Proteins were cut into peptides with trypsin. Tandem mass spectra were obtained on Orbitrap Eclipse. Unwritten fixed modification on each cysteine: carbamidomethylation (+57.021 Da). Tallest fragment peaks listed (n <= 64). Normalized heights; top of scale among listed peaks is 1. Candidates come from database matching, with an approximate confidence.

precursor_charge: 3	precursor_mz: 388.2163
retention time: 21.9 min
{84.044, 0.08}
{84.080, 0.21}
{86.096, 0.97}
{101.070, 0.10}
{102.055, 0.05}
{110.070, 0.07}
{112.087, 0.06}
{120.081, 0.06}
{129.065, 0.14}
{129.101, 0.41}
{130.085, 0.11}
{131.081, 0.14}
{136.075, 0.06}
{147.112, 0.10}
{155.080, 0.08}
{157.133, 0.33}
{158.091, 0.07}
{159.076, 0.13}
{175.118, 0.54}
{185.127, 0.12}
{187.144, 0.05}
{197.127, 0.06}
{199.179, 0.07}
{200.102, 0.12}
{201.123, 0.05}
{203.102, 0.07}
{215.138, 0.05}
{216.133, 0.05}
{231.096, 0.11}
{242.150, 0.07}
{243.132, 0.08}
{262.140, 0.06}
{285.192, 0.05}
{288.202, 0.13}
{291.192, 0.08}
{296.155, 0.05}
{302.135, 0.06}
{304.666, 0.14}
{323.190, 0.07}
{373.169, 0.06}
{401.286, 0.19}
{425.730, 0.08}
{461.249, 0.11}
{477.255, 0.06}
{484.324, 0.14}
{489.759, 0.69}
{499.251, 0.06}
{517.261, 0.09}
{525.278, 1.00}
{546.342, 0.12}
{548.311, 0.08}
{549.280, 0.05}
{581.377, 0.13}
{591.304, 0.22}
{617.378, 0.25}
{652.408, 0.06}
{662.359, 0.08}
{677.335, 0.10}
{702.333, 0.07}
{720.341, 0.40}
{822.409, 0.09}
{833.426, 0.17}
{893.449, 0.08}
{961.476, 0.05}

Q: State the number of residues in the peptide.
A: It has 10 residues.

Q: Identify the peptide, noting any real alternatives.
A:
#1 IAGALENYRR | firm, 99%

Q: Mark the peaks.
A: y1 (175.118) | y4^2 (304.666) | y6^2 (425.730) | y7^2 (461.249) | y8^2 (489.759) | y9^2 (525.278) | b2 (185.127) | b3 (242.150) | y1-NH3 (158.091) | y3-NH3 (477.255) | y4-NH3 (591.304) | y4-NH3^2 (296.155) | y5-NH3 (720.341) | y6-NH3 (833.426) | y8-NH3 (961.476) | a2 (157.133) | AG-CO internal (101.070) | AG internal (129.065) | AGA internal (200.102) | LE-CO internal (215.138) | LE internal (243.132) | Imm-E-H2O (84.044) | Imm-L/I (86.096) | Imm-E (102.055) | Imm-R-NH3 (112.087) | Imm-Y (136.075)

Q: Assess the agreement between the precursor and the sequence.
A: The error is +1.4 ppm, given a calculated m/z of 388.2158.